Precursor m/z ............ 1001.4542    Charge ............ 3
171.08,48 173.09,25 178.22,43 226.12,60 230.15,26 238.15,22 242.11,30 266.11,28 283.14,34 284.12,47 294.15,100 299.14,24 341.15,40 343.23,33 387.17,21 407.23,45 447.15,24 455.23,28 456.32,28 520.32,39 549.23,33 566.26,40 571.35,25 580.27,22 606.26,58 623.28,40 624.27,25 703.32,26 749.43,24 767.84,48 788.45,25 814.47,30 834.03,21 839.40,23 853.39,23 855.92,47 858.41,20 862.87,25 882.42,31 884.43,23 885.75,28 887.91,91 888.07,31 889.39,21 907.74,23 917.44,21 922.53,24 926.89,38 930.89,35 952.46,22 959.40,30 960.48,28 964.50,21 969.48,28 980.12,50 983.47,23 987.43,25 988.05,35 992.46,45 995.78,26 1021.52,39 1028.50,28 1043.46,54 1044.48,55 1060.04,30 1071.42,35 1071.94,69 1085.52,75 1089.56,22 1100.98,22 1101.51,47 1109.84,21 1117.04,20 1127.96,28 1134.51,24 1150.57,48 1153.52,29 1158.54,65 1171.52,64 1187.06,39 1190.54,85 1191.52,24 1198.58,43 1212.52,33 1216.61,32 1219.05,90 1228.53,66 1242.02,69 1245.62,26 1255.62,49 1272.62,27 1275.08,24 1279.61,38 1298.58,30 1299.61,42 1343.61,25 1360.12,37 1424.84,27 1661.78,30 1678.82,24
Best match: GPEGPQGP[Oxidation]P[Oxidation]GHQGP[Oxidation]P[Oxidation]GPDEC[Carbamidomethyl]EILDIIM[Oxidation]K [45%]; else GPEGPQGP[Oxidation]P[Oxidation]GHQGPP[Oxidation]GP[Oxidation]DEC[Carbamidomethyl]EILDIIM[Oxidation]K [15%]; else GPEGPQGPP[Oxidation]GH[Oxidation]QGP[Oxidation]P[Oxidation]GPDEC[Carbamidomethyl]EILDIIM[Oxidation]K [5%]
Observed mass: 3001.341 Da
Annotation (first sequence): 294.15 is y2 | 407.23 is y3 | 520.32 is y4 | 1150.57 is y9 | 1279.61 is y10 | 1661.78 is y14 | 887.91 is y15++ | 1190.54 is y21++ | 1219.05 is y22++ | 1360.12 is y25++ | 284.12 is b3 | 341.15 is b4 | 566.26 is b6 | 623.28 is b7 | 1043.46 is b11 | 1171.52 is b12 | 1228.53 is b13 | 926.89 is b19++ | 1071.42 is b21++ | 1127.96 is b22++ | 1242.02 is b24++ | 1298.58 is b25++ | 230.15 is y2-CH4SO | 343.23 is y3-CH4SO | 456.32 is y4-CH4SO | 571.35 is y5-CH4SO | 855.92 is y15-CH4SO++ | 1158.54 is y21-CH4SO++ | 1187.06 is y22-CH4SO++ | 266.11 is b3-H2O | 549.23 is b6-NH3 | 606.26 is b7-NH3 | 980.12 is prec-CH4SO+++ | 995.78 is prec-NH3+++ | 283.14 is GPQ internal | 299.14 is QGP[Oxidation] internal

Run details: Sample: Homo sapiens. The protease used was trypsin. MS/MS on Orbitrap Fusion Lumos, fragmentation by HCD.